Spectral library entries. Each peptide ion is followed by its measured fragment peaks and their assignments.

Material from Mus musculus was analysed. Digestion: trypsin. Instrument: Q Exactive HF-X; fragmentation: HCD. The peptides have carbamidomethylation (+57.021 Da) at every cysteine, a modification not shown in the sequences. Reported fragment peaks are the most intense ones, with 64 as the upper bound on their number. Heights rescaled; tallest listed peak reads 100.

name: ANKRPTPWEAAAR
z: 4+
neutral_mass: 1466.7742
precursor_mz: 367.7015
# Mass;relative abundance;label
102.056;50;imm(E)
110.072;32;
115.087;18;
119.050;9;
120.081;76;
129.103;89;
130.065;82;
130.086;19;
136.076;84;
147.113;33;
158.093;17;a2
159.090;25;imm(W)
173.129;68;
175.119;59;y1
185.165;16;
186.088;11;b2
197.129;16;
201.124;19;
215.139;25;
229.130;16;y2-NH3
246.156;55;y2
256.144;10;
280.681;19;
284.140;10;
303.930;10;
306.646;10;
308.512;51;
317.194;87;y3
338.194;13;
357.170;20;
369.724;10;
374.721;50;
375.234;17;
383.221;14;b7(2+)
388.230;100;y4
391.736;10;
393.709;12;
401.193;10;
430.754;30;
434.251;12;
437.230;15;
460.228;11;
462.264;32;
467.254;10;b8-H2O(2+)
467.753;10;b8-NH3(2+)
474.779;13;
476.259;33;b8(2+)
485.763;10;
486.264;16;
495.268;78;
497.322;12;
499.263;24;y5-H2O
502.270;11;
509.763;24;
517.273;19;y5
535.324;14;
540.784;19;b9(2+)
573.810;10;
649.368;26;
655.340;11;
668.384;13;b6
730.338;16;
748.438;27;
843.413;15;
Certainty: near certain